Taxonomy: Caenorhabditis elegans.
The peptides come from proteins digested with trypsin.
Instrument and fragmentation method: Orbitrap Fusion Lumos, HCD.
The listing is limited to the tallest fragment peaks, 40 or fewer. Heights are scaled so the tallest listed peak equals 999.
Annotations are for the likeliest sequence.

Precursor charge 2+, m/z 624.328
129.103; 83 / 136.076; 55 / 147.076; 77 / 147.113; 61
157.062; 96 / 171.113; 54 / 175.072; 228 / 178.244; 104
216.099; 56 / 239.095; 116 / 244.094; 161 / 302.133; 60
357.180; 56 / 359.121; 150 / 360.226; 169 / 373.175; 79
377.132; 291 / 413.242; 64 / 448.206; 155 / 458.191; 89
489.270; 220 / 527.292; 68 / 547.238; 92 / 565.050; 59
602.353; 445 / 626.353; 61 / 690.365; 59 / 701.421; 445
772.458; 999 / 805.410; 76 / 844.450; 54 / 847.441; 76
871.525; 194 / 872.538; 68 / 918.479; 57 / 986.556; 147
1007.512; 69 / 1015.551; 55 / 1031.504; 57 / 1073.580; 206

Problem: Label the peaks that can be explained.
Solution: y1 147.11, y3 360.23, y4 489.27, y5 602.35, y6 701.42, y7 772.46, y8 871.53, y9 986.56, y10 1073.58, b2 175.07, b4 377.13, b6 547.24, y1-H2O 129.10, b2-H2O 157.06, b3-H2O 244.09, b4-H2O 359.12, b5-H2O 458.19, a2 147.08, VA internal 171.11, SDV internal 302.13, IEN internal 357.18, SDVA internal 373.18, AVIE internal 413.24

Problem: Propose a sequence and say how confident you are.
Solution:
1. SSSDVAVIENVK: 99%

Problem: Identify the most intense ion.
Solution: The peak at m/z 772.458 comes from y7, that is, the last 7 residues (AVIENVK), charge 1+.